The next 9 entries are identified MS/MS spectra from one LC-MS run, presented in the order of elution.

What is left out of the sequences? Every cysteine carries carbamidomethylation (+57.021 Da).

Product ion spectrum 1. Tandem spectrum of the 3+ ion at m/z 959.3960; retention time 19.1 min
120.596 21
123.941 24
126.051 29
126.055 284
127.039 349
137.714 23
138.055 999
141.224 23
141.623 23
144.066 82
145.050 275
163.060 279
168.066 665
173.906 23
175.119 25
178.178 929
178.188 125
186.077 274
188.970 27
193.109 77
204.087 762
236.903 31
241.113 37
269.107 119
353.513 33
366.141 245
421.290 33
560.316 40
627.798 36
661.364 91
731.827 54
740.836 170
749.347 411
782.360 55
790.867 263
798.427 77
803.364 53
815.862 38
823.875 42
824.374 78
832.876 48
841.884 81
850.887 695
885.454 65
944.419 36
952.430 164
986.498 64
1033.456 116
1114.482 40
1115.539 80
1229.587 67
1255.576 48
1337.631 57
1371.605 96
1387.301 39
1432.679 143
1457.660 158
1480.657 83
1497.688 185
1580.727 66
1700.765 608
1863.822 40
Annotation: y1 (175.119), y5 (560.316), y6 (661.364), y7 (798.427), y8 (885.454), y9 (986.498), y10 (1115.539), y11 (1229.587), b2 (269.107), b2-H2O²⁺ (126.051), a2 (241.113), HexNAc fragment (138.055), HexNAc fragment (144.066), HexNAc-2H2O (168.066), HexNAc-H2O (186.077), HexNAc (204.087), HexHexNAc (366.141), Y0²⁺ (749.347), Y1²⁺ (850.887), Y2²⁺ (952.430), Y3²⁺ (1033.456), Y4²⁺ (1114.482), Y0 (1497.688), Y1 (1700.765)
Proposed peptide: HMN(HexNAc2Hex6)ETSHTQGSLR
Confidence in the match: 0.90
Not ruled out: none

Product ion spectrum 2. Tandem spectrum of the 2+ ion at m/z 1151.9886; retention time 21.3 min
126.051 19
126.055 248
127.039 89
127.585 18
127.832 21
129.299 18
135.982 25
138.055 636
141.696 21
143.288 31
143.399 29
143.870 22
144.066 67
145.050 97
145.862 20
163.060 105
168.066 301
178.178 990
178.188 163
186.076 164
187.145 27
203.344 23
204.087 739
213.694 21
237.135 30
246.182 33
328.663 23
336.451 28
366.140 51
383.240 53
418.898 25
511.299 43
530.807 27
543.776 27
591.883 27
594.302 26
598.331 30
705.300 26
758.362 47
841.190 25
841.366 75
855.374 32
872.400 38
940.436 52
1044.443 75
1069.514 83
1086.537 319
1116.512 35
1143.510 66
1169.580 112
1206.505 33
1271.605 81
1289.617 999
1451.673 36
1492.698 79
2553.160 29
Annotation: y2 (246.182), y3 (383.240), y5 (511.299), y6 (598.331), y7 (758.362), y8 (872.400), b8 (841.366), b9 (940.436), y8-NH3 (855.374), a2 (187.145), HexNAc fragment (138.055), HexNAc fragment (144.066), HexNAc-2H2O (168.066), HexNAc-H2O (186.076), HexNAc (204.087), HexHexNAc (366.140), Y0²⁺ (543.776), Y0 (1086.537), Y1 (1289.617), Y2 (1492.698), HV internal (237.135)
Proposed peptide: TLN(HexNAc2Hex5)CSGAHVK
Confidence in the match: 0.90
Not ruled out: none

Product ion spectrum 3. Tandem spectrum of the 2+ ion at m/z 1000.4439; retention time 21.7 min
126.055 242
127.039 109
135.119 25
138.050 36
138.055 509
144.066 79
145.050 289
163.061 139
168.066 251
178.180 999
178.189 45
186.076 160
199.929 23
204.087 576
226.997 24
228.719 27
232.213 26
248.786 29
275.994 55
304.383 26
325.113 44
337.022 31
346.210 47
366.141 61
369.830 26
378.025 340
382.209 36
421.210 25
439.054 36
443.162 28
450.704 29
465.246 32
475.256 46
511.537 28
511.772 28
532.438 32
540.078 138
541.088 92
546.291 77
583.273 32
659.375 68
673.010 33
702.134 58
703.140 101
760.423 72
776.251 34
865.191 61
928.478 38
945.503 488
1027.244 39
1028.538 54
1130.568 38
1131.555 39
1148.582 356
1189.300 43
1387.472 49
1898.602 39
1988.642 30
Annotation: y3 (346.210), y4 (475.256), y5 (546.291), y6 (659.375), y7 (760.423), b4-H2O (382.209), b6-NH3 (583.273), HexNAc fragment (138.055), HexNAc fragment (144.066), HexNAc-2H2O (168.066), HexNAc-H2O (186.076), HexNAc (204.087), HexHexNAc (366.141), Y0 (945.503), Y1 (1148.582)
Proposed peptide: N(HexNAc2Hex4)ATLAEQAK
Confidence in the match: 0.90
Not ruled out: none

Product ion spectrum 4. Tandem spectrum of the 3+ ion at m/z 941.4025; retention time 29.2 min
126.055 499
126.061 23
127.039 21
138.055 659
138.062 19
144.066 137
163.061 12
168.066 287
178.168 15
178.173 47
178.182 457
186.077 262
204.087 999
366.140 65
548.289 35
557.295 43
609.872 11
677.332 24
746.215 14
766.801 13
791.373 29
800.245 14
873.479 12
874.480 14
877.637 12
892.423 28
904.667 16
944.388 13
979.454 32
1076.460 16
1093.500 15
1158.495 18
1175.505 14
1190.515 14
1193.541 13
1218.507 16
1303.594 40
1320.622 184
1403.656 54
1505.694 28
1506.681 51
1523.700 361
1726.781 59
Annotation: y5 (548.289), y6 (677.332), y7 (791.373), y8 (892.423), y9 (979.454), y10 (1093.500), y11-NH3 (1190.515), b9-NH3 (944.388), HexNAc fragment (138.055), HexNAc fragment (144.066), HexNAc-2H2O (168.066), HexNAc-H2O (186.077), HexNAc (204.087), HexHexNAc (366.140), Y0 (1320.622), Y1 (1523.700), Y2 (1726.781)
Proposed peptide: INNSTNEGMNVK with an N-glycan of composition HexNAc5Hex3 (+1501.555 Da); the site is not settled
Confidence in the match: 0.90
Not ruled out: none

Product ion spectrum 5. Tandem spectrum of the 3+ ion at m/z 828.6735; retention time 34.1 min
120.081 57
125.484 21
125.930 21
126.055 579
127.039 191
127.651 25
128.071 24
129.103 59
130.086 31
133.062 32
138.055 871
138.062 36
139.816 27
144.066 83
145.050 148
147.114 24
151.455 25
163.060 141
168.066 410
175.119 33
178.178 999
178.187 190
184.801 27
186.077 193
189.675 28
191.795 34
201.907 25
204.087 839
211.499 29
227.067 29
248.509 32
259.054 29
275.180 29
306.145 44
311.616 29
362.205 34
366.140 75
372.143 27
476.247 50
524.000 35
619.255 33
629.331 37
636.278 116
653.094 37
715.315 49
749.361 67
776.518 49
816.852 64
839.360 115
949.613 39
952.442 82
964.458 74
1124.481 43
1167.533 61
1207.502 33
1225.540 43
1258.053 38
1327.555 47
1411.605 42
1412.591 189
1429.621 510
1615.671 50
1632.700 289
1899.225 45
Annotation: y1 (147.114), y3 (362.205), y4 (476.247), y5 (636.278), y6 (749.361), y8 (964.458), y9 (1124.481), y10 (1225.540), b3 (306.145), y1-H2O (129.103), y1-NH3 (130.086), y5-NH3 (619.255), HexNAc fragment (138.055), HexNAc fragment (144.066), HexNAc-2H2O (168.066), HexNAc-H2O (186.077), HexNAc (204.087), HexHexNAc (366.140), Y0²⁺ (715.315), Y1²⁺ (816.852), Y0 (1429.621), Y1 (1632.700), immonium F (120.081)
Proposed peptide: FGTCSQLCN(HexNAc2Hex4)NTK
Confidence in the match: 0.90
Not ruled out: none

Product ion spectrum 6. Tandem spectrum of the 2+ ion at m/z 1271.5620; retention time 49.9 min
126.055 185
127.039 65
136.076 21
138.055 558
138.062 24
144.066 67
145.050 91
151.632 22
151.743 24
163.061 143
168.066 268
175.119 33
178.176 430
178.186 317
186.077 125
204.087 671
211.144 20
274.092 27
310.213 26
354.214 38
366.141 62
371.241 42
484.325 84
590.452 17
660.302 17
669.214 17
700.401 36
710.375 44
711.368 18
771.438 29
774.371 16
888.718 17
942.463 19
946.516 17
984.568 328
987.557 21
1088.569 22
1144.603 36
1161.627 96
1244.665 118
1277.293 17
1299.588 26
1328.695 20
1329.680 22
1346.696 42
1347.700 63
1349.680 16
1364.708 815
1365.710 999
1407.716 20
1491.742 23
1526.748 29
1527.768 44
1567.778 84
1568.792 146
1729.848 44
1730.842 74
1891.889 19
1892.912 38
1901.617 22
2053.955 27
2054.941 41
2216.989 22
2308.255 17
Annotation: y1 (175.119), y3 (371.241), y4 (484.325), y6 (700.401), y7 (771.438), y3-NH3 (354.214), b6-H2O (660.302), b7-NH3 (774.371), HexNAc fragment (138.055), HexNAc fragment (144.066), HexNAc-2H2O (168.066), HexNAc-H2O (186.077), HexNAc (204.087), HexHexNAc (366.141), Y0 (1161.627), Y1 (1364.708), Y2 (1567.778), Y3 (1729.848), Y4 (1891.889), Y5 (2053.955), LP internal (211.144), LPV internal (310.213), immonium Y (136.076), Y1 iso1 (1365.710), Y2 iso1 (1568.792), Y3 iso1 (1730.842), Y5 iso1 (2054.941)
Proposed peptide: IYN(HexNAc2Hex6)ASELPVR via the M+2 peak
Confidence in the match: 0.90
Not ruled out: none

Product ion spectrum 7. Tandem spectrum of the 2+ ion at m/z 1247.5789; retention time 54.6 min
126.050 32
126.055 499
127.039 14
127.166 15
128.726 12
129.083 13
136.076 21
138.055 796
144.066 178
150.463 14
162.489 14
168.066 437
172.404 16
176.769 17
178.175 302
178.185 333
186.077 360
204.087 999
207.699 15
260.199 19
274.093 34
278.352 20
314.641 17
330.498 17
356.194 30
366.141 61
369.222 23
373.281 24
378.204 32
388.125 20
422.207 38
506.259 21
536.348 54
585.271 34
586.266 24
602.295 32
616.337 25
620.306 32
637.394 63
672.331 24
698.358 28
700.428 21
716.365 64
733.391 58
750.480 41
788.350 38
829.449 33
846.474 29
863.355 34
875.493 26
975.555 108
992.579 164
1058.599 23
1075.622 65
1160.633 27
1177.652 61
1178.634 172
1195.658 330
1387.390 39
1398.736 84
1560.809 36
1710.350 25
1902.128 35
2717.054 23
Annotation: y2 (260.199), y3 (373.281), y4 (536.348), y5 (637.394), y6 (750.480), b3 (356.194), b5 (620.306), b6 (733.391), b7 (846.474), b5-H2O (602.295), b6-NH3 (716.365), b7-NH3 (829.449), HexNAc fragment (138.055), HexNAc fragment (144.066), HexNAc-2H2O (168.066), HexNAc-H2O (186.077), HexNAc (204.087), HexHexNAc (366.141), Y0 (992.579), Y1 (1195.658), Y2 (1398.736), ITY internal (378.204), immonium Y (136.076)
Proposed peptide: QNITYLLK carrying about 1502 Da of N-glycan of unsettled composition
Confidence in the match: 0.90
Not ruled out: none

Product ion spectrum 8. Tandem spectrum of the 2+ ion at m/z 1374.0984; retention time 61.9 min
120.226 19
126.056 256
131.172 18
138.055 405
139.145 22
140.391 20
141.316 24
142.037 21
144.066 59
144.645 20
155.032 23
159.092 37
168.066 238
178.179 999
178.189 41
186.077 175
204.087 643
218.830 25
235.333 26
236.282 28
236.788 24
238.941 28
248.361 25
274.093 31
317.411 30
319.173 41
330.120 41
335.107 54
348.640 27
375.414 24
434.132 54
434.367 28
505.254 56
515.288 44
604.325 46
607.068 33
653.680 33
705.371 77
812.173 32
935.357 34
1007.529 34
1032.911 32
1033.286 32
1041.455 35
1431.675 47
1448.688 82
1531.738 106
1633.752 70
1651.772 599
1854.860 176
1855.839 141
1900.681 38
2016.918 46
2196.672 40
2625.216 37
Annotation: y3 (319.173), y4 (505.254), y5 (604.325), y6 (705.371), HexNAc fragment (138.055), HexNAc fragment (144.066), HexNAc-2H2O (168.066), HexNAc-H2O (186.077), HexNAc (204.087), Y0 (1448.688), Y1 (1651.772), Y2 (1854.860), Y3 (2016.918), immonium W (159.092)
Proposed peptide: ETWNNVTVWGSR carrying about 1298 Da of N-glycan of unsettled composition
Confidence in the match: 0.90
Not ruled out: none

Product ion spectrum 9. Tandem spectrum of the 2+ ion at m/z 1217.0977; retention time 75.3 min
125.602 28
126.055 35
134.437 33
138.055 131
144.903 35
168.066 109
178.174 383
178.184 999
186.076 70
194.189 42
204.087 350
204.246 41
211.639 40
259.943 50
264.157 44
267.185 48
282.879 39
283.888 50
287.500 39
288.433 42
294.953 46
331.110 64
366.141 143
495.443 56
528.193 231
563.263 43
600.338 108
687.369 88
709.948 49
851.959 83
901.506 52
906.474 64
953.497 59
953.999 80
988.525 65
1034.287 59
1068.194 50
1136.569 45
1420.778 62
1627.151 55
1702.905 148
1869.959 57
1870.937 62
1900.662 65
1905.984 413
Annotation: y6 (600.338), y7 (687.369), y9 (901.506), y10 (988.525), HexNAc fragment (138.055), HexNAc-2H2O (168.066), HexNAc-H2O (186.076), HexNAc (204.087), HexHexNAc (366.141), Hex2HexNAc (528.193), Y0²⁺ (851.959), Y1²⁺ (953.497), Y0 (1702.905), Y1 (1905.984), Y1²⁺ iso1 (953.999)
Proposed peptide: NCTLLLSTLSPELGGK, glycosylated (about 730 Da of glycan, composition uncertain)
Confidence in the match: 0.90
Not ruled out: none

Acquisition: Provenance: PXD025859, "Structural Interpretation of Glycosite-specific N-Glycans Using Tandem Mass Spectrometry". Digestion enzyme: trypsin. Instrument = Orbitrap Fusion Lumos; fragmentation = HCD.